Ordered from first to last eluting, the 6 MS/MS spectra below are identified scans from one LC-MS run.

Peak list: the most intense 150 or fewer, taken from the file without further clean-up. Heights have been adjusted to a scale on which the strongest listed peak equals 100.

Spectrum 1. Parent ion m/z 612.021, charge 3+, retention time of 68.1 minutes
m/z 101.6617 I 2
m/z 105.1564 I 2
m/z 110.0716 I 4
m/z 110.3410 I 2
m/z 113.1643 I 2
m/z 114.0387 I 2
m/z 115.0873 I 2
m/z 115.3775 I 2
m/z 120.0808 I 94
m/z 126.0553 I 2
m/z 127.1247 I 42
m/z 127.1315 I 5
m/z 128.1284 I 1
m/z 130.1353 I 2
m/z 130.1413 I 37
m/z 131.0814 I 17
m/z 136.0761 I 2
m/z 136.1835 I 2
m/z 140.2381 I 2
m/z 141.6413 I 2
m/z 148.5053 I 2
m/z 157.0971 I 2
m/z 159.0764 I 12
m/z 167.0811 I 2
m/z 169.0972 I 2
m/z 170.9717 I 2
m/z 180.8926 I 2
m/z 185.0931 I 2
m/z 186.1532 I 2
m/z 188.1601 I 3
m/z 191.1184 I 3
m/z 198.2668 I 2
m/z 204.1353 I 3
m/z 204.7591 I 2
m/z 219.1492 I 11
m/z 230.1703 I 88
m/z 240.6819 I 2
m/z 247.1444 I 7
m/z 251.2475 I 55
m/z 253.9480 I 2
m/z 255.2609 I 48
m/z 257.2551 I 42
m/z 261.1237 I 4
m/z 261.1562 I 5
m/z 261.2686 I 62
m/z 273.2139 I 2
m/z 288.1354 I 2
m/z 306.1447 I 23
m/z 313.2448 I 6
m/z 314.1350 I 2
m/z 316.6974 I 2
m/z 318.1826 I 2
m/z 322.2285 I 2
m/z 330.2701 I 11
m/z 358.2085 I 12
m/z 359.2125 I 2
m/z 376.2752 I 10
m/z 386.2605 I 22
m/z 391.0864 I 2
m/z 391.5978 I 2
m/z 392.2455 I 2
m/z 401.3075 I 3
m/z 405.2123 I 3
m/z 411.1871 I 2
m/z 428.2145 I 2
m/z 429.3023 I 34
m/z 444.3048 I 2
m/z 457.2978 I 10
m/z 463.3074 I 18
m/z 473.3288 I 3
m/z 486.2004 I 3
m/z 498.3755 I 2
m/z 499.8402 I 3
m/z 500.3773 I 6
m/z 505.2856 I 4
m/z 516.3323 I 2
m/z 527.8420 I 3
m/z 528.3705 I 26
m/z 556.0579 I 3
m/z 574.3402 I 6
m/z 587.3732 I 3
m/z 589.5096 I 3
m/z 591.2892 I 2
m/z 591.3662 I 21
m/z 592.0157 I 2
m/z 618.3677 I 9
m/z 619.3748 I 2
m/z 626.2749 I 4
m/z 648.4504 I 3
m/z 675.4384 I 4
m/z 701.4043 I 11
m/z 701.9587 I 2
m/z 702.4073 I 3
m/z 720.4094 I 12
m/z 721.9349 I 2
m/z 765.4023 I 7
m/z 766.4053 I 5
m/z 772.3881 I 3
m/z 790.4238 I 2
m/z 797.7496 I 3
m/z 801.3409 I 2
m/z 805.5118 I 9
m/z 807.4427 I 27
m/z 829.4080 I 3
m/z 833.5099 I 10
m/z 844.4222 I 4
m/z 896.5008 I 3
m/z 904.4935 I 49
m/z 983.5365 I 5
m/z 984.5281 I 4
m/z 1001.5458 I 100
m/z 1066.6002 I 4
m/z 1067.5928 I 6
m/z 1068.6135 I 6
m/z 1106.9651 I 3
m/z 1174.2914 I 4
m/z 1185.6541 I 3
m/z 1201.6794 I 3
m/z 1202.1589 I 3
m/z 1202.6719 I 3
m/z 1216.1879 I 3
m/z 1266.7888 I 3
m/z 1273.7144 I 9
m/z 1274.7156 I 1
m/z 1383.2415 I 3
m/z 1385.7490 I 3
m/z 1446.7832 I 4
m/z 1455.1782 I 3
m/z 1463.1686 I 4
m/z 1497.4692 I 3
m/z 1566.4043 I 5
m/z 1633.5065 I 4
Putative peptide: SAFVAK[TMT6plex]PPSEQSK[TMT6plex]
Confidence in the match: 0.99
Other contenders: -
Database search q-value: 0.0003
Assigned peaks:
  376.2752 y1
  463.3074 y2
  591.3662 y3
  720.4094 y4
  807.4427 y5
  904.4935 y6
  1001.5458 y7
  159.0764 b2
  306.1447 b3
  405.2123 b4
  833.5099 b6
  574.3402 y3-NH3
  983.5365 y7-H2O
  288.1354 b3-H2O
  805.5118 a6
  314.1350 internal-PSE
  318.1826 internal-AFV
  411.1871 internal-PPSE
  528.3705 internal-VAK[TMT6plex]
  626.2749 internal-PPSEQS
  675.4384 internal-FVAK[TMT6plex]
  120.0808 imm. F
  230.1703 tag ion
  127.1247 tag reporter
  127.1315 tag reporter
  128.1284 tag reporter
  130.1353 tag reporter
  130.1413 tag reporter

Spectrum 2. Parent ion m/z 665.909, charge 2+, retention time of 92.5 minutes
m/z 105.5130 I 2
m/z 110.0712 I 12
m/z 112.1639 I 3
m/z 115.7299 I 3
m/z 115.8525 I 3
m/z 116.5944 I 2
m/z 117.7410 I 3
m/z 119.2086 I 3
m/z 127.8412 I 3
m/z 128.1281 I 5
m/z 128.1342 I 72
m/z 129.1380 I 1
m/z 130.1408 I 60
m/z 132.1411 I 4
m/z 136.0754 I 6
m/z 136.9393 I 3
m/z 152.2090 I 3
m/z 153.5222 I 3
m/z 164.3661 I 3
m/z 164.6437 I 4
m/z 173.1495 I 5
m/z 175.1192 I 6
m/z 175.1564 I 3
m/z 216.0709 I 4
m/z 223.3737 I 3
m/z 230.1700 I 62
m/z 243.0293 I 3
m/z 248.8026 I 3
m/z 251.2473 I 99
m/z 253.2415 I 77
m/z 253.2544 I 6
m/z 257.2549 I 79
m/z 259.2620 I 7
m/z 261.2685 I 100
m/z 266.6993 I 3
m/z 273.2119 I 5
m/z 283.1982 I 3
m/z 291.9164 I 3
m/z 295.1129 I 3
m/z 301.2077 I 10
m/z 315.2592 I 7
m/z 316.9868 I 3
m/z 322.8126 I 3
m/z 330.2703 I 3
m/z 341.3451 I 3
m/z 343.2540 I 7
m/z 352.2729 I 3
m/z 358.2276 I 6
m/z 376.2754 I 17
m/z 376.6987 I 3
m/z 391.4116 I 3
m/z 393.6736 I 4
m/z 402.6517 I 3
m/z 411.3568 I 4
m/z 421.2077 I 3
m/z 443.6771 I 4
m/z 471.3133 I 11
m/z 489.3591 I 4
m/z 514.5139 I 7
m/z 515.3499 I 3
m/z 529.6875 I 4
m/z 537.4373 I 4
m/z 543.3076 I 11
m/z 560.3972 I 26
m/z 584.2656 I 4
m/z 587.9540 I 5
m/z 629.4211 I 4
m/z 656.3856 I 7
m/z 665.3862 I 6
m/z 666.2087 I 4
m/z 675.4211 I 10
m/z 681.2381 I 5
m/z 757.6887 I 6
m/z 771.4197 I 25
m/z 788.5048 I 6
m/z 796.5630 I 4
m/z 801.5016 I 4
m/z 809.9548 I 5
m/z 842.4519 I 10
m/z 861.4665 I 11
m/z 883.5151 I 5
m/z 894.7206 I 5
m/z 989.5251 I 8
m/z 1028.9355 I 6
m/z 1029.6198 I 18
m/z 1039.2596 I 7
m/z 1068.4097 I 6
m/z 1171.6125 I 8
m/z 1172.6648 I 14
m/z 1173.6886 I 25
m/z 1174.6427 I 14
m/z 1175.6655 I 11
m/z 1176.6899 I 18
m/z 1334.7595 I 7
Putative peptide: [TMT6plex]-AGGGALN[Deamidated]ALK[TMT6plex]
Confidence in the match: 0.85
Other contenders: -
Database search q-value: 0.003
Assigned peaks:
  376.2754 y1
  489.3591 y2
  560.3972 y3
  675.4211 y4
  788.5048 y5
  301.2077 b1
  358.2276 b2
  543.3076 b5
  656.3856 b6
  771.4197 b7
  842.4519 b8
  273.2119 a1
  230.1700 tag ion
  128.1281 tag reporter
  128.1342 tag reporter
  129.1380 tag reporter
  130.1408 tag reporter

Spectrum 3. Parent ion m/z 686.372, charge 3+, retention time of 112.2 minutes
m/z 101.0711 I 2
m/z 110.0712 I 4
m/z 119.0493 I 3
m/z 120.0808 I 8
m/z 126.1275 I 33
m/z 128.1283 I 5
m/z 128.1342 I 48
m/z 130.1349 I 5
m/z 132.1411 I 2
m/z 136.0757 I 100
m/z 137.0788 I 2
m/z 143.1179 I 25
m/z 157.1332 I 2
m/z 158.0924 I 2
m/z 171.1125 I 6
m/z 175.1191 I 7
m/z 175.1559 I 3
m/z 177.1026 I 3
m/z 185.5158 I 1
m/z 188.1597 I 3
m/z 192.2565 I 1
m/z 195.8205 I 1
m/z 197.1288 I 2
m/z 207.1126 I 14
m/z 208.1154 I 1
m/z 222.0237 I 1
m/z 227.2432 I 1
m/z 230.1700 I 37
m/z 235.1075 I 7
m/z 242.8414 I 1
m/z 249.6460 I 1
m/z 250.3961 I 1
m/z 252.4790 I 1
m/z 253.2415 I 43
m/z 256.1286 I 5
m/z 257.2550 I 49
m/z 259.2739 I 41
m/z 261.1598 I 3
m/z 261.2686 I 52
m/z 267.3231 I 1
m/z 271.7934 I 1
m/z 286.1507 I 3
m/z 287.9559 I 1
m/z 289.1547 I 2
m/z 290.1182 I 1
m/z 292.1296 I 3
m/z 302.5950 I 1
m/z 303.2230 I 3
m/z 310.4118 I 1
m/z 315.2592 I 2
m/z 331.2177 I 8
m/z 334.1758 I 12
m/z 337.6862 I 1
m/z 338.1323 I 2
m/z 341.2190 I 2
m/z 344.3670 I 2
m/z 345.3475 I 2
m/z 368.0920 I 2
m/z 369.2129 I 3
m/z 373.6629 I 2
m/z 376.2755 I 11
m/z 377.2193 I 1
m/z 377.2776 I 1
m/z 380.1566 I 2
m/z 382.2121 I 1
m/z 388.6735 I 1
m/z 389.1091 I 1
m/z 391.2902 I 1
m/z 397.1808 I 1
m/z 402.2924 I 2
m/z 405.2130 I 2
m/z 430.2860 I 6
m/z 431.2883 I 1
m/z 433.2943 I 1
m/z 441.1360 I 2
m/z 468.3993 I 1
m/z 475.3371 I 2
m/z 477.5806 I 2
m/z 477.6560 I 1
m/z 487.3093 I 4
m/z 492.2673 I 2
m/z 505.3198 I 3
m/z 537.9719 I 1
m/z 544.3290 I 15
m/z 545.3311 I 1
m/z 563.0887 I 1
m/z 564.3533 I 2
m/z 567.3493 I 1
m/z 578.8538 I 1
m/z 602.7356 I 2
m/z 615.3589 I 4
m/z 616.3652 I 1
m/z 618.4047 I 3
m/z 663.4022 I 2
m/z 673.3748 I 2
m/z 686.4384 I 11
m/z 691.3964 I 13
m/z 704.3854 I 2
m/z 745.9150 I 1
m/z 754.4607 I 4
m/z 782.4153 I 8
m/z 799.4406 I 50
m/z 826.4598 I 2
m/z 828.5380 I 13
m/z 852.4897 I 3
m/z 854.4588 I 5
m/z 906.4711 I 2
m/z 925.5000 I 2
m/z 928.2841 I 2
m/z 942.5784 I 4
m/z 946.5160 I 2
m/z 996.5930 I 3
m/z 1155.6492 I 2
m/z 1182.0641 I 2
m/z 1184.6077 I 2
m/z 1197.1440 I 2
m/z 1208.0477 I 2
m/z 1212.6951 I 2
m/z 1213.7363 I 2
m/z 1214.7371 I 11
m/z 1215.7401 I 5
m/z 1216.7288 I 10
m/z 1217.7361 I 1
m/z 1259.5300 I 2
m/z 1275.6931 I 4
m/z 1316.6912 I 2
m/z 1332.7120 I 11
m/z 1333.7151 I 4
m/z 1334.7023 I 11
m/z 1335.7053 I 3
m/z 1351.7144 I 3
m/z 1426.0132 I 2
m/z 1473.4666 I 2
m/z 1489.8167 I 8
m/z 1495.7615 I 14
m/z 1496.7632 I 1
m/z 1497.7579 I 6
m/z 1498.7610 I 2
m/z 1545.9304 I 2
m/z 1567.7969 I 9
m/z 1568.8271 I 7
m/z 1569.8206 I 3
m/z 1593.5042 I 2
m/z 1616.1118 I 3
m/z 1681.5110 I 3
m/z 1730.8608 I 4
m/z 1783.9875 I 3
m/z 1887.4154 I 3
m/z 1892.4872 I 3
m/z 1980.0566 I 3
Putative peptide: GIYAYGFEK[TMT6plex]PSAIQQR
Confidence in the match: 0.99
Other contenders: -
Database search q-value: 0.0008
Assigned peaks:
  175.1191 y1
  615.3589 y5
  799.4406 y7
  578.8538 y8^2
  171.1125 b2
  334.1758 b3
  405.2130 b4
  158.0924 y1-NH3
  286.1507 y2-NH3
  782.4153 y7-NH3
  143.1179 a2
  377.2193 a4
  256.1286 internal-PSA
  292.1296 internal-AYG
  369.2129 internal-PSAI
  691.3964 internal-GFEK[TMT6plex]
  101.0711 imm. Q
  120.0808 imm. F
  136.0757 imm. Y
  230.1700 tag ion
  126.1275 tag reporter
  128.1283 tag reporter
  128.1342 tag reporter
  130.1349 tag reporter
  137.0788 imm. Y M+1
  616.3652 y5 M+1

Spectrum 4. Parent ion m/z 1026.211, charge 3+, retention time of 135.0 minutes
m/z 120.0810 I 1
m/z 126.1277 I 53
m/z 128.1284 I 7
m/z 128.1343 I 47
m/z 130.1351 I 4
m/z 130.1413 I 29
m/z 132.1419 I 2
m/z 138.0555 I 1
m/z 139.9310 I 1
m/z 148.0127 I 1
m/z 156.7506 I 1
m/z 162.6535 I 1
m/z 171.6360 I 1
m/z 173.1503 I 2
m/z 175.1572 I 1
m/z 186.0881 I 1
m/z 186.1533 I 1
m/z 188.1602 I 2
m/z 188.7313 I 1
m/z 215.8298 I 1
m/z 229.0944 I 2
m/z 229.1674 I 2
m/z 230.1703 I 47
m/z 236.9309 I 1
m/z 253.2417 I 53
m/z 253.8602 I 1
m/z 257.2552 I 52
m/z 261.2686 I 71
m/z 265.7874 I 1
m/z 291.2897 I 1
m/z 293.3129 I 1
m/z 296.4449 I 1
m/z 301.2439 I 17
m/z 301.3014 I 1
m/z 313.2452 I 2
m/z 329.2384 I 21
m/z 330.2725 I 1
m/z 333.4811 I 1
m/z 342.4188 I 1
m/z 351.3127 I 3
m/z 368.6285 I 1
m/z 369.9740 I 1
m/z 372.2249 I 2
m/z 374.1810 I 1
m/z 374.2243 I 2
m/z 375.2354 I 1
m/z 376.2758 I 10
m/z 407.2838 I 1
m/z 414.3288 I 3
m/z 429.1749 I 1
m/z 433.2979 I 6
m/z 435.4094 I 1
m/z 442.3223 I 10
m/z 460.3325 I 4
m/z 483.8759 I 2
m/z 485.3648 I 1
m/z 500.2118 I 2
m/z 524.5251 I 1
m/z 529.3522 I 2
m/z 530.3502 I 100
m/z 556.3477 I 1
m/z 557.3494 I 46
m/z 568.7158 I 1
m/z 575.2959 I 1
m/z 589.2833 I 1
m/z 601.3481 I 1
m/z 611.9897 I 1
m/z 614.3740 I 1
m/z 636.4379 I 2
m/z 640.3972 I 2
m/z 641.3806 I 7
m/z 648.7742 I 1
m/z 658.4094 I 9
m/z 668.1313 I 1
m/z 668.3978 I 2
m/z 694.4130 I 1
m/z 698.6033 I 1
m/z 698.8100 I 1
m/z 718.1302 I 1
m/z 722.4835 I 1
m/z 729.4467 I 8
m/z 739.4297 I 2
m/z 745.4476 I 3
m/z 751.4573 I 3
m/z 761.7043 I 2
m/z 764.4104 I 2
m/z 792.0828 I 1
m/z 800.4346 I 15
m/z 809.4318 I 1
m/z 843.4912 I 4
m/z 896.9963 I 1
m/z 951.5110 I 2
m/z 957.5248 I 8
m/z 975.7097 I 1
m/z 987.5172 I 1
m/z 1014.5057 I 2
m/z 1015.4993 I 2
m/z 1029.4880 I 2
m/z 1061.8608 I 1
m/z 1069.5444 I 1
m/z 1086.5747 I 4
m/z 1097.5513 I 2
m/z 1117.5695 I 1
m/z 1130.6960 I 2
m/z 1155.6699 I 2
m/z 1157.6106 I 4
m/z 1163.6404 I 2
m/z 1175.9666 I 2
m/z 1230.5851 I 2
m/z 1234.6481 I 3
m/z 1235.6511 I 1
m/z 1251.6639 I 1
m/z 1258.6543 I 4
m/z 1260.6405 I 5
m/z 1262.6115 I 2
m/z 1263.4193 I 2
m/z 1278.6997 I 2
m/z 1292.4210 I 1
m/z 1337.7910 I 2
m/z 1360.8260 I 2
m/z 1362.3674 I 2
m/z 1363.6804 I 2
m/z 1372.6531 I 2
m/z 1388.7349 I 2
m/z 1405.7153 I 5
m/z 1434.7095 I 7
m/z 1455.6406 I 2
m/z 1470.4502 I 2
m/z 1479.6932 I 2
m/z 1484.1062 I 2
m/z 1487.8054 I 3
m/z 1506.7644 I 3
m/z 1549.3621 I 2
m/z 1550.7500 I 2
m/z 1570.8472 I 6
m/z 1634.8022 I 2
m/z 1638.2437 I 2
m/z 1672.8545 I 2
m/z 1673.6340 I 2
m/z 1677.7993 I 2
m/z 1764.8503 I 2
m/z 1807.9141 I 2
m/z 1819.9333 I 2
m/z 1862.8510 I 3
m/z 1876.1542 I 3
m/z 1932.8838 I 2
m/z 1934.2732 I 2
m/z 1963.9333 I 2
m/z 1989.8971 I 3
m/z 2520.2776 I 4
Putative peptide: [TMT6plex]-VIN[Deamidated]GADK[TMT6plex]YSYTFTAENNAQPGK[TMT6plex]
Confidence in the match: 0.99
Other contenders: -
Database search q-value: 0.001
Assigned peaks:
  376.2758 y1
  433.2979 y2
  530.3502 y3
  658.4094 y4
  729.4467 y5
  843.4912 y6
  957.5248 y7
  1086.5747 y8
  1157.6106 y9
  1258.6543 y10
  1405.7153 y11
  1506.7644 y12
  2520.2776 y19
  1260.6405 y19^2
  329.2384 b1
  442.3223 b2
  557.3494 b3
  614.3740 b4
  800.4346 b6
  1570.8472 b10
  1117.5695 b16^2
  640.3972 y4-H2O
  641.3806 y4-NH3
  1069.5444 y8-NH3
  951.5110 b13-H2O^2
  987.5172 b14-NH3^2
  301.2439 a1
  414.3288 a2
  529.3522 a3
  186.0881 internal-NA
  229.0944 internal-NN
  429.1749 internal-AENN
  601.3481 internal-GADK[TMT6plex]
  120.0810 imm. F
  230.1703 tag ion
  126.1277 tag reporter
  128.1284 tag reporter
  128.1343 tag reporter
  130.1351 tag reporter
  130.1413 tag reporter

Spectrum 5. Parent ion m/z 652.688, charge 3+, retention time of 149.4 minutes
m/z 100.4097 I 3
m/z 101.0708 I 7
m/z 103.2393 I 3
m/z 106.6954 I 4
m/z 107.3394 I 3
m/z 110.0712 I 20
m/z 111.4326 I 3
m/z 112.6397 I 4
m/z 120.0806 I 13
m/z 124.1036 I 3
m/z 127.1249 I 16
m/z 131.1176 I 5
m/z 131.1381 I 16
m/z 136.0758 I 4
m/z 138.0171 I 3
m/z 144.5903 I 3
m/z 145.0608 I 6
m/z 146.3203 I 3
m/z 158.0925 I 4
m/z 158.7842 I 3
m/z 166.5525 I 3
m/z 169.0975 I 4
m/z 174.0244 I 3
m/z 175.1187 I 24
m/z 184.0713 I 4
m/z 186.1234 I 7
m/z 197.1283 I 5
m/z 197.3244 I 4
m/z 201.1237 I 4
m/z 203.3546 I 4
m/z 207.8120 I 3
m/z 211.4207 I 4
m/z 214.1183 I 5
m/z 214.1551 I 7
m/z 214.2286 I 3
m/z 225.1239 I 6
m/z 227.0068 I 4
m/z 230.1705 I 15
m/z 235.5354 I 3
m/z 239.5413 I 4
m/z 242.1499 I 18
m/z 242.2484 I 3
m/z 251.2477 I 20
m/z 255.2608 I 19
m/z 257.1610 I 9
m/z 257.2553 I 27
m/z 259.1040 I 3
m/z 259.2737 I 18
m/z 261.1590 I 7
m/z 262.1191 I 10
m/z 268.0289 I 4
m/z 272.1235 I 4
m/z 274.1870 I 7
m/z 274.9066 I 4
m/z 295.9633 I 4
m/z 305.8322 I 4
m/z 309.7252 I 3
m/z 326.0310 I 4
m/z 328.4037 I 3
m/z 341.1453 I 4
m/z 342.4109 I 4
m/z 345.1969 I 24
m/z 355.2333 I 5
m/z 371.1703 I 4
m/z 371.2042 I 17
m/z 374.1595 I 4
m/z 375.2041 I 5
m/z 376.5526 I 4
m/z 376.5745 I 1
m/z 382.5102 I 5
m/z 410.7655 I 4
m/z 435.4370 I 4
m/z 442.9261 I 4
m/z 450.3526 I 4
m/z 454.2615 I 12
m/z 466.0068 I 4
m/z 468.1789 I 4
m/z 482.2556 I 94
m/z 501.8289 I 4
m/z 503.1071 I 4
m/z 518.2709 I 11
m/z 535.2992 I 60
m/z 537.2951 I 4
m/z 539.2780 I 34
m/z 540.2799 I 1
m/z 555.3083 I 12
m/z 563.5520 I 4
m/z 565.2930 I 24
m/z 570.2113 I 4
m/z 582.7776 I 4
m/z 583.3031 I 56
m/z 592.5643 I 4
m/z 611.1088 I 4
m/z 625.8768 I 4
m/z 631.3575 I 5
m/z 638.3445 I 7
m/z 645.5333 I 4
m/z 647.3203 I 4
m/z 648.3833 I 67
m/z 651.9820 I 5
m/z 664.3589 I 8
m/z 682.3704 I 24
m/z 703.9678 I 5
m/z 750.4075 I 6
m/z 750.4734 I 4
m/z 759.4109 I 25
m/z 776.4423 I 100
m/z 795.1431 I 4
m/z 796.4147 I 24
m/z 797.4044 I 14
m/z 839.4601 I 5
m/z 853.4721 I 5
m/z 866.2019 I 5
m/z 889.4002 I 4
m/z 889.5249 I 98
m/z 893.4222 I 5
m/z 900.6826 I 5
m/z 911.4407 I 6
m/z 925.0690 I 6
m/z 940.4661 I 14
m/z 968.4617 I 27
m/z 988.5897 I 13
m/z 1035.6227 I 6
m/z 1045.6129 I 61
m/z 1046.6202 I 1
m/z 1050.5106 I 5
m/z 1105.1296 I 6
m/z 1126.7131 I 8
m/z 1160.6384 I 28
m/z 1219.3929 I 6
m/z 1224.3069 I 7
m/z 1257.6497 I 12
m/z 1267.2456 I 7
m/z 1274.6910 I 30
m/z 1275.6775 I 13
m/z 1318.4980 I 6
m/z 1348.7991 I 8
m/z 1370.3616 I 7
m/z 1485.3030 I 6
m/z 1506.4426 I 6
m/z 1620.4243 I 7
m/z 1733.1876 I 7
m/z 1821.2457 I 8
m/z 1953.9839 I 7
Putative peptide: [TMT6plex]-DHTVNN[Deamidated]GVLQIFNVR
Confidence in the match: 0.99
Other contenders: -
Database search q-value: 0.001
Assigned peaks:
  175.1187 y1
  274.1870 y2
  535.2992 y4
  648.3833 y5
  776.4423 y6
  889.5249 y7
  988.5897 y8
  1045.6129 y9
  1160.6384 y10
  1274.6910 y11
  345.1969 b1
  482.2556 b2
  583.3031 b3
  682.3704 b4
  796.4147 b5
  911.4407 b6
  968.4617 b7
  158.0925 y1-NH3
  257.1610 y2-NH3
  371.2042 y3-NH3
  518.2709 y4-NH3
  631.3575 y5-NH3
  759.4109 y6-NH3
  1257.6497 y11-NH3
  565.2930 b3-H2O
  664.3589 b4-H2O
  893.4222 b6-H2O
  1050.5106 b8-NH3
  454.2615 a2
  555.3083 a3
  940.4661 a7
  186.1234 internal-VN-CO
  201.1237 internal-TV
  214.1183 internal-VN
  214.1551 internal-LQ-CO
  242.1499 internal-LQ
  261.1590 internal-IF
  262.1191 internal-FN
  272.1235 internal-N[Deamidated]GV
  355.2333 internal-LQI
  375.2041 internal-IFN
  101.0708 imm. Q
  110.0712 imm. H
  120.0806 imm. F
  230.1705 tag ion
  127.1249 tag reporter
  131.1381 tag reporter
  1046.6202 y9 M+1

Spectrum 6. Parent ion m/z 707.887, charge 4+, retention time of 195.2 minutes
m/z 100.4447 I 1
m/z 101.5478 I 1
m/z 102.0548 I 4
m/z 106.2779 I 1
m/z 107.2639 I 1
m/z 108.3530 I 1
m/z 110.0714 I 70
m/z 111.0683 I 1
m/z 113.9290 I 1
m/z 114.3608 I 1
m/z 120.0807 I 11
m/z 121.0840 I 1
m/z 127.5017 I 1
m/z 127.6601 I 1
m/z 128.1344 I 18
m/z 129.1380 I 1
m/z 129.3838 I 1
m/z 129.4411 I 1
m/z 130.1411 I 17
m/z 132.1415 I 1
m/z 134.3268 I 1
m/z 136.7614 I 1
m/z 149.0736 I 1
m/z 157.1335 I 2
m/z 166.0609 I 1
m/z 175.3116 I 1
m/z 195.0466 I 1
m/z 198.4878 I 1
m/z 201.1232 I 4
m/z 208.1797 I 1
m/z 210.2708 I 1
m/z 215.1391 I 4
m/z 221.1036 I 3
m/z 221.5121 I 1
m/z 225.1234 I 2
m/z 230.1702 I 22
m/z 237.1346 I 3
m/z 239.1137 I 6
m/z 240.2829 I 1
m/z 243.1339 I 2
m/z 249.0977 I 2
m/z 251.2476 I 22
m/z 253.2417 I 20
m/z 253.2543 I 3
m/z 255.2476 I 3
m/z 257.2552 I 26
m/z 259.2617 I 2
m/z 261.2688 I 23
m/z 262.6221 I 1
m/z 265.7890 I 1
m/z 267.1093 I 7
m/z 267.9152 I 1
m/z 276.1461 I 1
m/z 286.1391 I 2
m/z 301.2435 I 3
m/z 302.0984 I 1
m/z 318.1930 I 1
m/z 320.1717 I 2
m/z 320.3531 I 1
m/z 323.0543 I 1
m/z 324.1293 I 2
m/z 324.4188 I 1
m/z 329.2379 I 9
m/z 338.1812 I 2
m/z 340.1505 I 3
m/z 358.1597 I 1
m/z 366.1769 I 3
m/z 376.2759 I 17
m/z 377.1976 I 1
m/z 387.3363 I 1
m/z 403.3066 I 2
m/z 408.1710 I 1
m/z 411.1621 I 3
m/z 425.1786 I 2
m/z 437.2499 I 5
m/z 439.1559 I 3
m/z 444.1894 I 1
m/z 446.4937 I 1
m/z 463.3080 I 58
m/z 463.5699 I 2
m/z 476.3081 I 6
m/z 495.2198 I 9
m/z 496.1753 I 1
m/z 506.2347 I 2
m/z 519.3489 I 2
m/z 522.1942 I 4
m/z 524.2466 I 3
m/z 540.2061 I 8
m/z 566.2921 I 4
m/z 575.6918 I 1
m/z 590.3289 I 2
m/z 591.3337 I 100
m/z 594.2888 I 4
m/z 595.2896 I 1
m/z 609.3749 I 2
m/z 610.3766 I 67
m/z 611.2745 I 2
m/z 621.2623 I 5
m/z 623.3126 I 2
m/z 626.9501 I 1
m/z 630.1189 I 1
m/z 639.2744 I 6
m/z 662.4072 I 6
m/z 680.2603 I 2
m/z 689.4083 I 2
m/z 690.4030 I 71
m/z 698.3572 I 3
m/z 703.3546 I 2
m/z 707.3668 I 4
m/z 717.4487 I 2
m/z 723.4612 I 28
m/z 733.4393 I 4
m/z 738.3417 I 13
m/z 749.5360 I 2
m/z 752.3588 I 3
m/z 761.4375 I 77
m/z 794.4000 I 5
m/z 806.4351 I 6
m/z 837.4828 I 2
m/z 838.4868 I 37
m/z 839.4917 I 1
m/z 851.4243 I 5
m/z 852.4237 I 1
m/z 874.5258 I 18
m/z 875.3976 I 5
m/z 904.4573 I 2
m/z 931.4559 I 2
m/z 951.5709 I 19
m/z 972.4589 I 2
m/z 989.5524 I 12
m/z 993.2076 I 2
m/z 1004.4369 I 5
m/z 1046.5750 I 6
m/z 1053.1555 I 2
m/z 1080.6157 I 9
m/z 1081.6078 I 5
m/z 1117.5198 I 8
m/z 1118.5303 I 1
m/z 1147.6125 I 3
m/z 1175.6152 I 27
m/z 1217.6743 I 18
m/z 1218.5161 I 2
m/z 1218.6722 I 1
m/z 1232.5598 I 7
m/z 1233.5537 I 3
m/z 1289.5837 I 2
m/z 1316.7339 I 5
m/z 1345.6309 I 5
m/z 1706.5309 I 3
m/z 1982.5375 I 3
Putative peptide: [TMT6plex]-VFDVALN[Deamidated]GEHTVVHELDIFSK[TMT6plex]
Confidence in the match: 0.99
Other contenders: -
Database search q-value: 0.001
Assigned peaks:
  376.2759 y1
  463.3080 y2
  610.3766 y3
  723.4612 y4
  838.4868 y5
  951.5709 y6
  1080.6157 y7
  1217.6743 y8
  1316.7339 y9
  329.2379 b1
  476.3081 b2
  591.3337 b3
  690.4030 b4
  761.4375 b5
  874.5258 b6
  989.5524 b7
  1046.5750 b8
  1175.6152 b9
  806.4351 b13^2
  698.3572 b11-H2O^2
  301.2435 a1
  662.4072 a4
  1147.6125 a9
  201.1232 internal-TV
  215.1391 internal-EL-CO
  221.1036 internal-HT-H2O
  225.1234 internal-EL-H2O
  237.1346 internal-VH
  239.1137 internal-HT
  243.1339 internal-EL
  249.0977 internal-EH-H2O
  267.1093 internal-EH
  286.1391 internal-DVA
  302.0984 internal-N[Deamidated]GE
  320.1717 internal-HTV-H2O
  324.1293 internal-GEH
  338.1812 internal-HTV
  340.1505 internal-ELD-H2O
  358.1597 internal-ELD
  366.1769 internal-VHE
  425.1786 internal-GEHT
  437.2499 internal-HTVV
  439.1559 internal-N[Deamidated]GEH
  495.2198 internal-HELD
  102.0548 imm. E
  110.0714 imm. H
  120.0807 imm. F
  230.1702 tag ion
  128.1344 tag reporter
  129.1380 tag reporter
  130.1411 tag reporter
  121.0840 imm. F M+1
  839.4917 y5 M+1
  1218.6722 y8 M+1

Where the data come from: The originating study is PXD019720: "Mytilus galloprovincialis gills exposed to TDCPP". Organism(s): Mytilus galloprovincialis. Sample details: run type: fraction series; material: gills; mixed conditions: control, solvent control (acetone) and TDCPP 10 µg/L at 7 and 28 days; extract: high pH reversed-phase peptide fraction; fraction: fraction 5. Proteins were cut into peptides with trypsin. Instrument: LTQ Orbitrap Elite.